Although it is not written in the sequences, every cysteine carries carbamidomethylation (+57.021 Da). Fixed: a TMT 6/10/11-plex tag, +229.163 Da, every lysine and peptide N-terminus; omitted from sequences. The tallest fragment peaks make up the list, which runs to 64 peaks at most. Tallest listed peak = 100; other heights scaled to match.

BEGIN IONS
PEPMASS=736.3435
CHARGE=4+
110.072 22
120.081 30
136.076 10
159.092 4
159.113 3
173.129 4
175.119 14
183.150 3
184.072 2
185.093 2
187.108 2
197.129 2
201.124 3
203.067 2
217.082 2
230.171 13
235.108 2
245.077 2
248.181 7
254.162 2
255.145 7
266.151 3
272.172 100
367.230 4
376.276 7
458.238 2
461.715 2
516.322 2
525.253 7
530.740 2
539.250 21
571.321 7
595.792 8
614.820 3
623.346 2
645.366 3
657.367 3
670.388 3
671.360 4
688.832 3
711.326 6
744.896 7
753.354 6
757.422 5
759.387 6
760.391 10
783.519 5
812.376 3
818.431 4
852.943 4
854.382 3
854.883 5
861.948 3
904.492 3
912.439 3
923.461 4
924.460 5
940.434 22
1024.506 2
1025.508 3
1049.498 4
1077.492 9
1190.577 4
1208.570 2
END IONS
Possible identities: {"HNN[Deamidated]DTQHIWESDSNEFSVIADPR via the M+1 peak": "40%", "HNN[Deamidated]DTQHIWESDSN[Deamidated]EFSVIADPR": "25%", "HN[Deamidated]NDTQHIWESDSN[Deamidated]EFSVIADPR": "25%"}
Neutral mass: 2941.345 Da (M+1 peak)
Peaks accounted for, taking the likeliest candidate: 175.119: y1 | 272.172: y2 | 458.238: y4 | 571.321: y5 | 670.388: y6 | 757.422: y7 | 904.492: y8 | 367.230: b1 | 711.326: b4 | 812.376: b5 | 940.434: b6 | 1077.492: b7 | 539.250: b7++ | 1190.577: b8 | 595.792: b8++ | 688.832: b9++ | 753.354: b10++ | 854.382: b12++ | 254.162: y2-H2O | 255.145: y2-NH3 | 461.715: b6-H2O++ | 530.740: b7-NH3++ | 912.439: a6 | 1049.498: a7 | 159.113: SV-CO internal | 187.108: SV internal | 203.067: SD internal | 217.082: DT internal | 235.108: FS internal | 110.072: imm(H) | 120.081: imm(F) | 159.092: imm(W) | 230.171: intact tag | 854.883: b12++ 13C

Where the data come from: The sample material stems from Mus musculus. Recorded for this sample: strain: C57BL/6J; material: pancreatic islets.